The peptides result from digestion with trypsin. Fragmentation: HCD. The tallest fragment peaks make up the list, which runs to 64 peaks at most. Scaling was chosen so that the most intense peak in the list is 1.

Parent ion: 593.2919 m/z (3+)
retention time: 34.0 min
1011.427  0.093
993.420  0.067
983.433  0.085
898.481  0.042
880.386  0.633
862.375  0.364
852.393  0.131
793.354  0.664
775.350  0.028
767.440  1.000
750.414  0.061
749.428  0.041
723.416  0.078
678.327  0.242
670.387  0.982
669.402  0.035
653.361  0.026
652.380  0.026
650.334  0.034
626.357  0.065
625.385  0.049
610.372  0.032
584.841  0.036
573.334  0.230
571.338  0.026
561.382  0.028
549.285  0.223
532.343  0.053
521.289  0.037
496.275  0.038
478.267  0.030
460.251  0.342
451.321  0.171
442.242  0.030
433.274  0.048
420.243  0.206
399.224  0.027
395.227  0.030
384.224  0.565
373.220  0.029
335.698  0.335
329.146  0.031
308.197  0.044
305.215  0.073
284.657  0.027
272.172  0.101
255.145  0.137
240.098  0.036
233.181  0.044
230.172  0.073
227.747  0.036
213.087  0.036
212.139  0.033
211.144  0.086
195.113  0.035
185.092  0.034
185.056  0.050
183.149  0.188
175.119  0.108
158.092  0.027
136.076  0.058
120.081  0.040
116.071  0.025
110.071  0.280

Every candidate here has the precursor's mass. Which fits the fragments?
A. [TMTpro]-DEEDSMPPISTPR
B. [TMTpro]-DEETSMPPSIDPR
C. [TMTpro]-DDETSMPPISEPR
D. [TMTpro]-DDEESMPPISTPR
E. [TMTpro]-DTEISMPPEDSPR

Option A. Compare the matched b and y ions: 16 for A, 5 for B, 5 for C, 14 for D and 5 for E.

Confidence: firm
Matched peaks: 175.119 y1, 272.172 y2, 373.220 y3, 460.251 y4, 573.334 y5, 670.387 y6, 335.698 y6(2+), 767.440 y7, 384.224 y7(2+), 898.481 y8, 420.243 b1, 549.285 b2, 678.327 b3, 793.354 b4, 880.386 b5, 1011.427 b6, 158.092 y1-NH3, 255.145 y2-NH3, 442.242 y4-H2O, 652.380 y6-H2O, 653.361 y6-NH3, 749.428 y7-H2O, 750.414 y7-NH3, 775.350 b4-H2O, 862.375 b5-H2O, 993.420 b6-H2O, 521.289 a2, 650.334 a3, 852.393 a5, 983.433 a6, 183.149 int PI-CO, 195.113 int PP, 211.144 int PI, 308.197 int PPI, 395.227 int PPIS, 399.224 int PIST, 496.275 int PPIST, 305.215 tag ion